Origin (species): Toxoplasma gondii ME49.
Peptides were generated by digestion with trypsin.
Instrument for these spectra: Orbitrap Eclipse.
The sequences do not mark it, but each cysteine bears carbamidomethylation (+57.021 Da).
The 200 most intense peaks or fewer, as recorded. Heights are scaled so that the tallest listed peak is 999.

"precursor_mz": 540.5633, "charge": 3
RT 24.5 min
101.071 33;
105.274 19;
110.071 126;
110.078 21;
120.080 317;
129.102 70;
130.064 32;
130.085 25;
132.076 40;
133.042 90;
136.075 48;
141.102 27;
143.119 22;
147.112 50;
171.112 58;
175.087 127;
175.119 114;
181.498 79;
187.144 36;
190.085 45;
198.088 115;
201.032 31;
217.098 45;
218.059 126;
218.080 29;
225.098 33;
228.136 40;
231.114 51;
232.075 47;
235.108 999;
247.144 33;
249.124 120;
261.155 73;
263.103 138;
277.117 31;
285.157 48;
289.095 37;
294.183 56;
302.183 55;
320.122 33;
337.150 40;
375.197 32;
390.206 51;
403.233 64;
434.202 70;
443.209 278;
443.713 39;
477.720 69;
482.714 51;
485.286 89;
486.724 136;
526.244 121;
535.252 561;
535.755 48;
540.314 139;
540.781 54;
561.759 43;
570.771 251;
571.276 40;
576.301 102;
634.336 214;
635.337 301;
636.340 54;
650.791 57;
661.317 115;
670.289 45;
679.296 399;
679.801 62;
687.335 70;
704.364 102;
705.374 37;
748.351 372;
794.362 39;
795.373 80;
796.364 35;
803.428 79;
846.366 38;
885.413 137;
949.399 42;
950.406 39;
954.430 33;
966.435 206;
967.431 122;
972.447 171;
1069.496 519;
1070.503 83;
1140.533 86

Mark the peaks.
110.07 imm(H); 120.08 imm(F); 133.04 imm(C(cam)); 175.12 y_1; 218.06 int GC; 225.10 int SH; 232.08 int CA; 235.11 a_2; 263.10 b_2; 320.12 b_3; 403.23 y_3; 434.20 y_7-H2O²⁺; 443.21 y_7²⁺; 443.71 y_7²⁺ M+1; 477.72 y_8-H2O²⁺; 486.72 y_8²⁺; 526.24 y_9-H2O²⁺; 535.25 y_9²⁺; 535.76 y_9²⁺ M+1; 561.76 y_10-H2O²⁺; 570.77 y_10²⁺; 571.28 y_10²⁺ M+1; 650.79 y_11²⁺; 661.32 y_5; 670.29 y_12-H2O²⁺; 679.30 y_12²⁺; 679.80 y_12²⁺ M+1; 748.35 y_6; 885.41 y_7; 954.43 y_8-H2O; 972.45 y_8; 1069.50 y_9; 1070.50 y_9 M+1; 1140.53 y_10

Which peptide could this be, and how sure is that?
  DFGCAPSHSEEVER (99%)

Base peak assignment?
That peak, m/z 235.108, is a_2: the first 2 residues (DF), charge 1+, minus CO.

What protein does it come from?
SAG-related sequence SRS44 (SRS44, S8EZL1), residues 1849 to 1862.

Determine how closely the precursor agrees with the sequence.
Computed m/z 540.5633, giving -0.1 ppm error.